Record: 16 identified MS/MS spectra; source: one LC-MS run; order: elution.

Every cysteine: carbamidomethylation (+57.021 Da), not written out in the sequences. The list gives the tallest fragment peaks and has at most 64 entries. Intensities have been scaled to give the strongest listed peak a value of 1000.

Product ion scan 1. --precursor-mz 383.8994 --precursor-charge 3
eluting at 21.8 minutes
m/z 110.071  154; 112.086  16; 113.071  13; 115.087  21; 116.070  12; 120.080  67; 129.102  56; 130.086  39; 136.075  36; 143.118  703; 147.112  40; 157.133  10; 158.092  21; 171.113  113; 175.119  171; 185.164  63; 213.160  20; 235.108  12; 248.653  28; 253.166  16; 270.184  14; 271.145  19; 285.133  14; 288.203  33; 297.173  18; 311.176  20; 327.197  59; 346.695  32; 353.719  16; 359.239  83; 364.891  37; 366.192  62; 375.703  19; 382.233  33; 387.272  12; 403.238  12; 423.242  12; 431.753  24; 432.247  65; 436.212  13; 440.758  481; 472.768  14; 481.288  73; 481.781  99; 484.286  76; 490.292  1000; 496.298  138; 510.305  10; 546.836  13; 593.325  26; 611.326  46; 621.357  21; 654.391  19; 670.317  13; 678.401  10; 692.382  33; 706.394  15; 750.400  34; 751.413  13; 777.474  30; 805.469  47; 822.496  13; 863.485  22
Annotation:
175.119: y1+ +R
288.203: y2+ +I
359.239: y3+ +A
496.298: y4+ +H
248.653: y4++
611.326: y5+ +D
440.758: y7++ +LR
490.292: y8++ +V
327.197: y8+++
546.836: y9++ +L
364.891: y9+++
171.113: b2+ +GL
270.184: b3+ +V
654.391: b6+ +LRD
431.753: b8++ +HA
158.092: y1-NH3+
750.400: y6-NH3+
375.703: y6-NH3++
863.485: y7-NH3+
432.247: y7-NH3++
481.288: y8-H2O++
481.781: y8-NH3++
143.118: a2+
185.164: int. LV-CO
213.160: int. LV
484.286: int. VLRD
110.071: H immonium
112.086: R-NH3 immonium
What it could be: {"GLVLRDHAIR": "99%"}
Protein: Plectin (Plec, Q9QXS1)
Location: 3598-3607
Precursor neutral mass: 1148.676 Da

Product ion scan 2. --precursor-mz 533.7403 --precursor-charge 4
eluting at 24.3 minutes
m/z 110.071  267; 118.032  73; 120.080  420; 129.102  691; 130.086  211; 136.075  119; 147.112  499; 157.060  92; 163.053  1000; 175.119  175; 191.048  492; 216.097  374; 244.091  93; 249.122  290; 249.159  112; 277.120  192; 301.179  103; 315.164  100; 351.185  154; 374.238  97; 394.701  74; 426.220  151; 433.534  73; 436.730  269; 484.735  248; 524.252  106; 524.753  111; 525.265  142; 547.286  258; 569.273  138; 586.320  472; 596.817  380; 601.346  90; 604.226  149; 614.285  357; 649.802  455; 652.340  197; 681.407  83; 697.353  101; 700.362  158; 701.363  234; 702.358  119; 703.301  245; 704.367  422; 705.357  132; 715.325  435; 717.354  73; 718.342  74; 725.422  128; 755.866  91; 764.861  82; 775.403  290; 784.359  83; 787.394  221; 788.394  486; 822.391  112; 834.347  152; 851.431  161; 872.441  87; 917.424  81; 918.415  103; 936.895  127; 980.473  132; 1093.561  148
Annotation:
175.119: y1+ +R
601.346: y5+
301.179: y5++
484.735: y8++ +HDD
614.285: y10++ +CV
649.802: y11++ +A
433.534: y11+++
715.325: y12++ +M
764.861: y13++ +V
936.895: y17++
703.301: b7+
834.347: b8+ +M
525.265: y9-H2O++
755.866: y13-H2O++
110.071: H immonium
What it could be: {"KMGGDDVMACVHDDNGRVR": "90%"}
Precursor neutral mass: 2130.932 Da

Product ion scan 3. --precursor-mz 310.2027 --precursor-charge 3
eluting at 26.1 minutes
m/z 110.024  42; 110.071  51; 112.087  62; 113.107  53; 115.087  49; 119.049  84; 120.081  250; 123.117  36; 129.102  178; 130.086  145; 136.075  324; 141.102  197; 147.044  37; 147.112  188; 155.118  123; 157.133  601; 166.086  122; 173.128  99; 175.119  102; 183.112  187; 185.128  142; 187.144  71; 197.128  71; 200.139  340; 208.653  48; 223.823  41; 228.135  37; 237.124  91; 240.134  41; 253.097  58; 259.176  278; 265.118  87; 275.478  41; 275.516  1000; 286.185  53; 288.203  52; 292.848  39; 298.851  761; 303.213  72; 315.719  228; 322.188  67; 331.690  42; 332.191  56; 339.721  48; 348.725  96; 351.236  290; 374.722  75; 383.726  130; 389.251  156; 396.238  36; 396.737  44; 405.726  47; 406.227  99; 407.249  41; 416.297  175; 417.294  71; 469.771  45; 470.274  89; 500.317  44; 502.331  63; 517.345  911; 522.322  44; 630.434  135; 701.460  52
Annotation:
147.112: y1+ +K
303.213: y2+ +R
416.297: y3+ +L
208.653: y3++
517.345: y4+ +T
259.176: y4++
630.434: y5+ +I
315.719: y5++
701.460: y6+ +A
351.236: y6++
228.135: b2+ +NL
129.102: y1-H2O+
130.086: y1-NH3+
286.185: y2-NH3+
500.317: y4-NH3+
200.139: a2+
112.087: R-NH3 immonium
What it could be: {"NLAITLRK": "99%"}
Precursor neutral mass: 927.586 Da

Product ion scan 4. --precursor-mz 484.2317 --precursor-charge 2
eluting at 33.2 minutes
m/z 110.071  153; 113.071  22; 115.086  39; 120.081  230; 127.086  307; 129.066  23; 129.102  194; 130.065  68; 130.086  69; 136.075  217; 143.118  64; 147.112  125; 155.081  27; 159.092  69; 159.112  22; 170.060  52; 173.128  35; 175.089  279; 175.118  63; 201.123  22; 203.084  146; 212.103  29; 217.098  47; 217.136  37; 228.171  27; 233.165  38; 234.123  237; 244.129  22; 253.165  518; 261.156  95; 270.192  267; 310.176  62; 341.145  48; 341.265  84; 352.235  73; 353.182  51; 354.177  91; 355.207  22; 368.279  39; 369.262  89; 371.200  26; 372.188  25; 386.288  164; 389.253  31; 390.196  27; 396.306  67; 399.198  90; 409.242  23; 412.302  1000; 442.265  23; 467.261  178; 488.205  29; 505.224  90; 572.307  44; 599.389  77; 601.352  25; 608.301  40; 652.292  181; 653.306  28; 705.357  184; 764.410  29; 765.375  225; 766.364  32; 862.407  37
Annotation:
147.112: y1+ +K
261.156: y2+ +N
390.196: y3+ +E
505.224: y4+ +D
652.292: y5+ +F
765.375: y6+ +L
203.084: b2+ +AM
129.102: y1-H2O+
130.086: y1-NH3+
244.129: y2-NH3+
372.188: y3-H2O+
175.089: a2+
120.081: F immonium
What it could be: {"AMLFDENK": "99%"}
Precursor neutral mass: 966.449 Da

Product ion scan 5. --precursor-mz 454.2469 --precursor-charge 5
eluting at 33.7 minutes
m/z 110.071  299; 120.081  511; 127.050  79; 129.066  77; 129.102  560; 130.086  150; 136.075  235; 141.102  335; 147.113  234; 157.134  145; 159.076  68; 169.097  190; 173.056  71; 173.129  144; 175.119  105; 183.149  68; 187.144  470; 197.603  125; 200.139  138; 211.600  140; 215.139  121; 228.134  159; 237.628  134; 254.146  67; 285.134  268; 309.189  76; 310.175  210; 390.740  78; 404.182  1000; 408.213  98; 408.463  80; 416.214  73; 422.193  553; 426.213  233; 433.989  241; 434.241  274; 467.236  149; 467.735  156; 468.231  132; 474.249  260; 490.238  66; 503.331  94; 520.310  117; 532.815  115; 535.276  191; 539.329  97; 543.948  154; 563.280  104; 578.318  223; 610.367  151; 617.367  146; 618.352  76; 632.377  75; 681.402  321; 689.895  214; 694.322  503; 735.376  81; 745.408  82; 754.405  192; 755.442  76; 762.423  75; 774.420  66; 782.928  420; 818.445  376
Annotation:
147.113: y1+ +K
310.175: y2+ +Y
520.310: y4+ +PI
617.367: y5+ +P
309.189: y5++
532.815: y8++ +YRK
689.895: y11++ +SNI
782.928: y13++ +GE
818.445: y14++ +A
578.318: y15+++ +P
285.134: b2+ +HF
422.193: b3+ +H
211.600: b3++
535.276: b4+ +I
129.102: y1-H2O+
130.086: y1-NH3+
745.408: y12-H2O++
774.420: y13-NH3++
404.182: b3-H2O+
129.066: int. AG
141.102: int. PA-CO
169.097: int. PA
200.139: int. NI-CO
228.134: int. NI
110.071: H immonium
120.081: F immonium
136.075: Y immonium
What it could be: {"HFHIPAGESNIYRKPPIYK": "99%"}
Protein: Actin-binding LIM protein 3 (Ablim3, Q69ZX8)
Location: 429-447
Precursor neutral mass: 2266.198 Da

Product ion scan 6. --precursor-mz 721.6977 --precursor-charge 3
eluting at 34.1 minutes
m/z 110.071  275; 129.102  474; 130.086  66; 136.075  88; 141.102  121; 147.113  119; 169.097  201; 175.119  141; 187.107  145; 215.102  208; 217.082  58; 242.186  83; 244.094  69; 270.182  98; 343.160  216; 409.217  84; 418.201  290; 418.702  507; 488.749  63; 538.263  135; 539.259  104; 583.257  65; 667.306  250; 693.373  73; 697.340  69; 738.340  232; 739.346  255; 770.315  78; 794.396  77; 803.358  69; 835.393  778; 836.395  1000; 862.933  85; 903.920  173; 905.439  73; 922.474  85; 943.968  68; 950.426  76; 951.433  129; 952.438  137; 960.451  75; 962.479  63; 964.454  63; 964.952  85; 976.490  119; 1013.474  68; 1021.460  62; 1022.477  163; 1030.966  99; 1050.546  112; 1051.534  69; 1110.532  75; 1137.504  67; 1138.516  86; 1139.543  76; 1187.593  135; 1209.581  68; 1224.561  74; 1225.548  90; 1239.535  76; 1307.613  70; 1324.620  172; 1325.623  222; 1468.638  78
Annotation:
147.113: y1+ +K
976.490: y8+
488.749: y8++
794.396: y13++
836.395: b7+
418.702: b7++
1050.546: b9+ +TI
1187.593: b10+ +H
862.933: b15++
129.102: y1-H2O+
130.086: y1-NH3+
110.071: H immonium
136.075: Y immonium
What it could be: {"NFASRPYTIHPHGVFYEK": "90%"}
Protein: Hephaestin (Heph, Q9Z0Z4)
Location: 117-134
Precursor neutral mass: 2162.071 Da

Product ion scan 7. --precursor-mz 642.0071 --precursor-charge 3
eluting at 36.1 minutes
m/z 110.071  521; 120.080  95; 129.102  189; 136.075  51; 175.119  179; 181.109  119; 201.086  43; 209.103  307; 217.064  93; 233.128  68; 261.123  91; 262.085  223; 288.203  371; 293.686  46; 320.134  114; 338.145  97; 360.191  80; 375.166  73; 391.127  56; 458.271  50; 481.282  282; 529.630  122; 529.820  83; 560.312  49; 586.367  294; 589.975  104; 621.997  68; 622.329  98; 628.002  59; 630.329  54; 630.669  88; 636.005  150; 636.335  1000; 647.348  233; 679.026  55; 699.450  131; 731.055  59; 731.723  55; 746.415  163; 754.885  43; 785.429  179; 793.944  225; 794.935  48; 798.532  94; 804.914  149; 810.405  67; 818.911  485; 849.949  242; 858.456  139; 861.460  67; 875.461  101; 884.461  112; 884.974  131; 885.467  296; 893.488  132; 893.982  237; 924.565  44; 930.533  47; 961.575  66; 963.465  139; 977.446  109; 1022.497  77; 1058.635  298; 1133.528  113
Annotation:
175.119: y1+ +R
288.203: y2+ +L
481.282: y7++
793.944: y13++
529.630: y13+++
858.456: y14++ +E
893.982: y15++ +A
209.103: b2+ +HA
338.145: b3+ +E
963.465: b9+
818.911: b14++
875.461: b15++ +L
785.429: y13-NH3++
849.949: y14-NH3++
884.974: y15-H2O++
885.467: y15-NH3++
320.134: b3-H2O+
810.405: b14-NH3++
181.109: a2+
636.005: precursor-H2O+++
636.335: precursor-NH3+++
201.086: int. AE
110.071: H immonium
120.080: F immonium
What it could be: {"HAEPSRVGELFQRELR": "90%"}
Precursor neutral mass: 1922.999 Da

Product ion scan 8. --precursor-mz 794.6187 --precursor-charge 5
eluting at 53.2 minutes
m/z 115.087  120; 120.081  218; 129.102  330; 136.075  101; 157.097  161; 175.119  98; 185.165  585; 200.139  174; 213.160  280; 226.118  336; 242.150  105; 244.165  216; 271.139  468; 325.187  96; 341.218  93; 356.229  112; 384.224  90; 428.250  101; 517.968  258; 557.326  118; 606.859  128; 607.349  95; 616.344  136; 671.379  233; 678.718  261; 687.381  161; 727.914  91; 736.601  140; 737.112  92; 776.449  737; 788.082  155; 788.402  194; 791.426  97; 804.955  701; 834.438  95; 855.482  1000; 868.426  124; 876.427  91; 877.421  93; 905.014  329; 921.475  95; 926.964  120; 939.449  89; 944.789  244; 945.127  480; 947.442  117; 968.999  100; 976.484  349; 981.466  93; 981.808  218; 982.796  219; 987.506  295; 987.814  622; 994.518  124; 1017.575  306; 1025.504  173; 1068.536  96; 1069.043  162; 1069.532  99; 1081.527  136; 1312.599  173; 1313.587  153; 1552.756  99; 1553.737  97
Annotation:
557.326: y9++
606.859: y10++ +V
671.379: y11++ +E
727.914: y12++ +I
776.449: y13++ +P
517.968: y13+++
804.955: y14++ +G
855.482: y15++ +T
905.014: y16++ +V
1017.575: y18++ +PQ
678.718: y18+++
157.097: b2+ +GV
271.139: b3+ +N
384.224: b4+ +I
876.427: b10+
868.426: b17++
129.102: a2+
356.229: a4+
226.118: int. PQ
325.187: int. PQV
136.075: Y immonium
What it could be: {"GVNIGGAGSYIYEKPQTEAPQVTGPIEVPVVRTEERK": "90%"}
Protein: Cysteine-rich protein 2 (Crip2, Q9DCT8)
Location: 66-102
Precursor neutral mass: 3968.057 Da

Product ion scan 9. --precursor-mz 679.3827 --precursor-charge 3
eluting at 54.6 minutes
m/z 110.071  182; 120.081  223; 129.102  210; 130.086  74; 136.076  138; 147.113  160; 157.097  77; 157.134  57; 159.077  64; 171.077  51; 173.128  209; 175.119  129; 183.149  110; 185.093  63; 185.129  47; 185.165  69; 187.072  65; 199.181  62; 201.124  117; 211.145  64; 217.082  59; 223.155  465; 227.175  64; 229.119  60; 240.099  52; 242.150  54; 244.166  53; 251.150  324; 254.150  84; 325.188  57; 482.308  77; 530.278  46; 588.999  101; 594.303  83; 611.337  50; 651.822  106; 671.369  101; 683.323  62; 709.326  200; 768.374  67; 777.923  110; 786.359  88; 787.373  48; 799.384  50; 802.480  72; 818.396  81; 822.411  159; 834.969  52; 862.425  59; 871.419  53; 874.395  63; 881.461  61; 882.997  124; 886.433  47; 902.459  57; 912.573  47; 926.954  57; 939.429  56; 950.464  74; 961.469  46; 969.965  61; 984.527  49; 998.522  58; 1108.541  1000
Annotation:
175.119: y1+ +R
482.308: y4+ +PLP
671.369: y11++
588.999: y15+++
159.077: b2+ +GT
777.923: b14++
882.997: b16++ +PL
254.150: b3-H2O+
244.166: a3+
What it could be: {"GTLPLNVIQM(+15.99)SQQKPLPR": "90%"}
Precursor neutral mass: 2035.126 Da

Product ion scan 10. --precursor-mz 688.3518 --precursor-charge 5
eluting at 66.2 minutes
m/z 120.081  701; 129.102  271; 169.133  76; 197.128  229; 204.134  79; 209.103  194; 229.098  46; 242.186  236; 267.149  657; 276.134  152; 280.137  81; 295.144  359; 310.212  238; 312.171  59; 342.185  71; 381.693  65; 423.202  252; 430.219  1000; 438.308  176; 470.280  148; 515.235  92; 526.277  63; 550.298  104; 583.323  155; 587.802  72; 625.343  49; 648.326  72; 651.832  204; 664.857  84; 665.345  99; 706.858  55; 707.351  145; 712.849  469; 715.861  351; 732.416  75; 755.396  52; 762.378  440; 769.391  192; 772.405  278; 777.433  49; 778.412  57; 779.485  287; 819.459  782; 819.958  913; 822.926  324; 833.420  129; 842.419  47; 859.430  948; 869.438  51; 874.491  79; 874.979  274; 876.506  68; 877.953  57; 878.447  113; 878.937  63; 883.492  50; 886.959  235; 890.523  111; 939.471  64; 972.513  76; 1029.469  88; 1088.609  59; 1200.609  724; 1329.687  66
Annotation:
587.802: y9++
651.832: y10++ +Q
715.861: y11++ +Q
772.405: y12++ +L
822.926: y13++ +T
886.959: y14++ +Q
209.103: b2+ +AH
280.137: b3+ +A
526.277: b5+ +FV
625.343: b6+ +V
648.326: b11++
712.849: b12++ +E
769.391: b13++ +L
833.420: b14++ +Q
706.858: y11-H2O++
707.351: y11-NH3++
877.953: y14-H2O++
878.447: y14-NH3++
120.081: F immonium
What it could be: {"AHAFVVQQREEELQQTLQQEQNMLDRLR": "90%"}
Protein: Plectin (Plec, Q9QXS1)
Location: 2198-2225
Precursor neutral mass: 3436.723 Da
Another precursor seems to contribute: FFQPVLKPMLPPDAFQGK (3+, m/z 687.37): y2+ 204.134, b2+ 295.144, b3+ 423.202, y5+ 550.298, y7+ 762.378, y8+ 859.430, y9+ 972.513, y11+ 1200.609

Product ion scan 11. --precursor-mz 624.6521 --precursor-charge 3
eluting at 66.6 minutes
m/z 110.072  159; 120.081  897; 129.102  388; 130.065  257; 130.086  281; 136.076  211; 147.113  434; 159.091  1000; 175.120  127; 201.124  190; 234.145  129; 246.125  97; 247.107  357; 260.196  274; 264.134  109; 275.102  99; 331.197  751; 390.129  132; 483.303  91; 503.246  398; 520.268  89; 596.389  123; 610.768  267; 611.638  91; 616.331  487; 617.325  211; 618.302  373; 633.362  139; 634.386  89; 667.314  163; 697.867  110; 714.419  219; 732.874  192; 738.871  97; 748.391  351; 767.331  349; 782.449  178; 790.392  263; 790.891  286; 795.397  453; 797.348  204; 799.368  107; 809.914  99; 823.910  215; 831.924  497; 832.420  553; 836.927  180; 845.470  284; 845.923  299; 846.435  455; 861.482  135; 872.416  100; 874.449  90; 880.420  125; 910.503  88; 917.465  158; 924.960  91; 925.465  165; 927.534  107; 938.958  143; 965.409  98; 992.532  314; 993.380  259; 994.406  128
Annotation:
175.120: y1+ +R
714.419: y6+
845.470: y7+ +M
992.532: y8+ +F
767.331: b7+
880.420: b8+ +I
790.891: b14-H2O++
110.072: H immonium
120.081: F immonium
What it could be: {"DHATLNDIFMNNVIVR": "90%"}
Precursor neutral mass: 1870.934 Da

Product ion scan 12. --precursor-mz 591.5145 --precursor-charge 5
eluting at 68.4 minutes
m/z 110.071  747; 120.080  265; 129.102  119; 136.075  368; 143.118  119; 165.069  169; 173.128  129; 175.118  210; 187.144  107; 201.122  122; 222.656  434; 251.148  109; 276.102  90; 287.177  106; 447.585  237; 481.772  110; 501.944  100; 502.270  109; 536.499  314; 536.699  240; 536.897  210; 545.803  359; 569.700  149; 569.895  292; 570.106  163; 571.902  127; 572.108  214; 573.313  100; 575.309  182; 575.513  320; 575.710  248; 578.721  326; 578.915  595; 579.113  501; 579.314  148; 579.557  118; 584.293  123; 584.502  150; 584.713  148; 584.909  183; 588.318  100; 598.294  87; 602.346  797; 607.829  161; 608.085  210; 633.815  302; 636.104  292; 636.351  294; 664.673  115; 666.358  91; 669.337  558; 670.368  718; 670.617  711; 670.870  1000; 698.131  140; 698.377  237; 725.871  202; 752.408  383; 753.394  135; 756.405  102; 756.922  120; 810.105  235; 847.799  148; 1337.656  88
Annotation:
175.118: y1+ +R
222.656: y3++ +LR
287.177: y4++ +E
481.772: y7++ +LFE
545.803: y8++ +Q
602.346: y9++ +L
670.870: y10++ +H
447.585: y10+++
752.408: y11++ +Y
501.944: y11+++
810.105: y20+++
847.799: y21+++ +L
276.102: b2+ +M(+15.99)Q
598.294: b10++
633.815: b11++ +A
1337.656: b12+ +A
669.337: b12++
725.871: b13++ +I
584.293: b15+++ +YH
664.673: b17+++ +LQ
251.148: int. HL
110.071: H immonium
120.080: F immonium
136.075: Y immonium
What it could be: {"M(+15.99)QHLIAREAEAAIYHLQLFEELRR": "99%"}
Precursor neutral mass: 2952.536 Da

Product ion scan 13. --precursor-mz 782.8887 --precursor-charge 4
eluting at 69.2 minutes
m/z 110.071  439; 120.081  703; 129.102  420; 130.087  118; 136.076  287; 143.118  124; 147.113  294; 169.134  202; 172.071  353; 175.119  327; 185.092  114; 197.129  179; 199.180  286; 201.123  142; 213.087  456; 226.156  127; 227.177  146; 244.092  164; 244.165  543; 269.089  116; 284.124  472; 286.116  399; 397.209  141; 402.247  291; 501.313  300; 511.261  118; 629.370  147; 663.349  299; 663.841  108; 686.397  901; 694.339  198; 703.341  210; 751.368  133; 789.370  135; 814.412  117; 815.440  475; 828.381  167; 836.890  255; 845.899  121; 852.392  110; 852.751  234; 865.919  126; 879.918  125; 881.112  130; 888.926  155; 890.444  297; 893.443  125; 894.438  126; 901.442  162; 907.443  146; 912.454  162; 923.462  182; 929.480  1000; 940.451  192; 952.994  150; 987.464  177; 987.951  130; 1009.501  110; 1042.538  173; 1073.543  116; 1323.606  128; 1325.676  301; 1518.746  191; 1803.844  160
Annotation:
175.119: y1+ +R
402.247: y3+ +QV
501.313: y4+ +V
629.370: y5+ +Q
686.397: y6+ +G
815.440: y7+ +E
929.480: y8+ +N
1325.676: y12+
663.349: y12++
901.442: y16++
172.071: b2+ +NG
286.116: b3+ +N
845.899: b15++
1803.844: b16+ +L
912.454: y8-NH3+
269.089: b3-NH3+
836.890: b15-H2O++
893.443: b16-H2O++
169.134: int. PV-CO
185.092: int. PD-CO
197.129: int. PV
201.123: int. SL
213.087: int. PD
244.092: int. EN
284.124: int. PDA
397.209: int. PVAE
120.081: F immonium
What it could be: {"NGNPVAENFRVEEFSLPDALNEGQVQVR": "90%"}
Protein: Prostaglandin reductase 2 (Ptgr2, Q8VDQ1)
Location: 15-42
Precursor neutral mass: 3127.526 Da

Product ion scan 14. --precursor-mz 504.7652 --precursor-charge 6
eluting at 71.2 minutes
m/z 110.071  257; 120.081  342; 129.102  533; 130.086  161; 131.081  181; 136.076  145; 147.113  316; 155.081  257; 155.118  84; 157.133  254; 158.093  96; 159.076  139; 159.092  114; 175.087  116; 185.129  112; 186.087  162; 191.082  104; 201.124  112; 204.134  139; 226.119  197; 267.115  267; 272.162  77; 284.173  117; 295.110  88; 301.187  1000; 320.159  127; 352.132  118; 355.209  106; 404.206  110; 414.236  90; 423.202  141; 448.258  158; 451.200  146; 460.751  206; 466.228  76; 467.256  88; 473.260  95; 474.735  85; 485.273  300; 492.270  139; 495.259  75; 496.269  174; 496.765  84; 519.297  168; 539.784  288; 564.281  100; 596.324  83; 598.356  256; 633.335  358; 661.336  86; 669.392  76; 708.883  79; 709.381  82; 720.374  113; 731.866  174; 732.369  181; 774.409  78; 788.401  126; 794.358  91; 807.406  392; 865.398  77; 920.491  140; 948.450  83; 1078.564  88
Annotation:
147.113: y1+ +K
284.173: y2+ +H
355.209: y3+ +A
492.270: y4+ +H
720.374: y6+ +DL
807.406: y7+ +S
404.206: y7++
920.491: y8+ +L
460.751: y8++
496.269: y9++ +A
1078.564: y10+ +S
539.784: y10++
596.324: y11++ +L
129.102: y1-H2O+
130.086: y1-NH3+
272.162: int. ASL
414.236: int. LATQ
110.071: H immonium
What it could be: {"VADALTLATQHLDDLPASLSALSDLHAHK": "90%"}
Precursor neutral mass: 3022.548 Da

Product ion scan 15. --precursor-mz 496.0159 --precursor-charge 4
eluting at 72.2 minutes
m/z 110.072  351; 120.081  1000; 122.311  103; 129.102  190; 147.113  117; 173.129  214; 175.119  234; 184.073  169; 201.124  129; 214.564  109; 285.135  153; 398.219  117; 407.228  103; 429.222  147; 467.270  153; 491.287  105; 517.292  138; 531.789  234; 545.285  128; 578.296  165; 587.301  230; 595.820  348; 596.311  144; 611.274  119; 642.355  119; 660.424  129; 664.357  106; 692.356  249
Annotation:
175.119: y1+ +R
467.270: y7++
531.789: y8++ +E
595.820: y9++ +Q
285.135: b2+ +HF
398.219: b3+ +I
545.285: b4+ +F
692.356: b5+ +F
429.222: y3-NH3+
587.301: y9-NH3++
517.292: a4+
664.357: a5+
110.072: H immonium
120.081: F immonium
What it could be: {"HFIFFVQEFNLIDRR": "99%"}
Precursor neutral mass: 1980.034 Da

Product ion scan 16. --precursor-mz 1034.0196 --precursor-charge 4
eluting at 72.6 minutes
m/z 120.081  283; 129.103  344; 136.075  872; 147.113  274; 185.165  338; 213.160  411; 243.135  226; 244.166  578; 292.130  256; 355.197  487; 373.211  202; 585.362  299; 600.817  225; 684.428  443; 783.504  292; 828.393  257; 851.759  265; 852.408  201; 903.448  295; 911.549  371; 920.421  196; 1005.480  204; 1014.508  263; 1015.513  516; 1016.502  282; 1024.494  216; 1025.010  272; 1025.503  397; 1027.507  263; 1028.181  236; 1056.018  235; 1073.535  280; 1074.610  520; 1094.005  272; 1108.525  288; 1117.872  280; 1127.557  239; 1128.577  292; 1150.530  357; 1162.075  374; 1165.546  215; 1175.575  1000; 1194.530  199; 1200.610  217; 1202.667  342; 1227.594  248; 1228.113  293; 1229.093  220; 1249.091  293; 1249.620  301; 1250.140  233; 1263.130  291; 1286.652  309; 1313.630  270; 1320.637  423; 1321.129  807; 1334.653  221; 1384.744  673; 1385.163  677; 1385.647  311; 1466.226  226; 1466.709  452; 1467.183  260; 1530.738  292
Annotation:
147.113: y1+ +K
244.166: y2+ +P
373.211: y3+ +E
585.362: y5+ +LV
684.428: y6+ +V
783.504: y7+ +V
911.549: y8+ +Q
1074.610: y9+ +Y
1202.667: y10+ +Q
213.160: b2+ +VL
903.448: b15++
1162.075: b19++
1227.594: b20++ +M
1263.130: b21++ +A
1320.637: b22++ +D
1466.226: b24++ +QY
1150.530: b28+++
129.103: y1-H2O+
355.197: y3-H2O+
1015.513: b17-NH3++
185.165: a2+
120.081: F immonium
136.075: Y immonium
1321.129: b22++ isotope
What it could be: {"VLVLDDTNHERERLDQLFEMADQYQYQVVLVEPK": "90%"}
Protein: 2',3'-cyclic-nucleotide 3'-phosphodiesterase (Cnp, P16330)
Location: 117-150
Precursor neutral mass: 4132.049 Da

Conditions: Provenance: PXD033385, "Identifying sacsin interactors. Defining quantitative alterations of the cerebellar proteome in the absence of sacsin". Organisms in this study: Homo sapiens and Mus musculus. Sample details: strain: C57BL/6; material: cerebellum; genotype: wild type; extract: whole tissue lysate (8 M urea); method: Orbitrap Exploris 480. The protease used was trypsin. The technique used to fragment the peptides was HCD.